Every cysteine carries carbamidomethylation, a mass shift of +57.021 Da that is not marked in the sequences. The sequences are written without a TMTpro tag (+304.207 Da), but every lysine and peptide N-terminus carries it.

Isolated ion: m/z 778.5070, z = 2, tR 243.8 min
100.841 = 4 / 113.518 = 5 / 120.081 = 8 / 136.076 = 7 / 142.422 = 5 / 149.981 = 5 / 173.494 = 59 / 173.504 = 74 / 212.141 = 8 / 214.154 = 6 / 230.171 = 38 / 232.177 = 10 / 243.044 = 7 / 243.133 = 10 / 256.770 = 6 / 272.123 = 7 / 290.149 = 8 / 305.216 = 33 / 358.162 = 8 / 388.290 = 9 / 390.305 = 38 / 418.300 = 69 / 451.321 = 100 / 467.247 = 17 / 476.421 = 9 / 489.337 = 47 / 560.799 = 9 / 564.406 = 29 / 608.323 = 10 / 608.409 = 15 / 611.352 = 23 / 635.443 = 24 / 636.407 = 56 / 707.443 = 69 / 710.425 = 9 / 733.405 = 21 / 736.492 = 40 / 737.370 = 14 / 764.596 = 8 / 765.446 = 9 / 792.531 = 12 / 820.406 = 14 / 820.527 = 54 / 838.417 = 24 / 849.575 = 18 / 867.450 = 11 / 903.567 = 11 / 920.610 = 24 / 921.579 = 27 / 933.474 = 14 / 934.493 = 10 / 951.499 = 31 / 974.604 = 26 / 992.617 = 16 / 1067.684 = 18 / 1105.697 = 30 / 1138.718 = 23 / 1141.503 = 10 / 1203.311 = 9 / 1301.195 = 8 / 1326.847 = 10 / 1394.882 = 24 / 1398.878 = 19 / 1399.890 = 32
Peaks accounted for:
- 120.081: imm F
- 290.149: internal AFA
- 305.216: cleaved tag
- 390.305: a1
- 418.300: b1
- 451.321: y1
- 489.337: b2
- 564.406: y2
- 608.409: a3
- 635.443: y3
- 636.407: b3
- 707.443: b4
- 736.492: y4
- 792.531: a5
- 820.527: b5
- 849.575: y5
- 903.567: b6-H2O
- 920.610: y6
- 921.579: b6
- 974.604: b7-H2O
- 992.617: b7
- 1067.684: y7
- 1105.697: b8
- 1138.718: y8
Proposed peptides:
1. IAFAITAIK: high, 99%
Mods: only the fixed ones
Elemental formula: C62[13C]14H128N12[15N]4O17
Calculated monoisotopic mass: 1554.9994 Da
Precursor mass error: +0.0 ppm
Cleavages seen: 8 of 8
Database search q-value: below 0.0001
Measured neutral mass: 1554.999 Da
Order taken from the database: none
Probable co-eluting peptide: TSDETLLEDAIEVCK (3+), giving b3 608.323, y2 611.352, y3 710.425, b4 737.370, b5 838.417, b6 951.499

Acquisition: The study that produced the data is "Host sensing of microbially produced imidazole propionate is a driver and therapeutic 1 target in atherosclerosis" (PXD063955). The sample was obtained from Mus musculus. Proteins were digested with trypsin. Spectra were acquired by HCD fragmentation; the instrument was Orbitrap Fusion.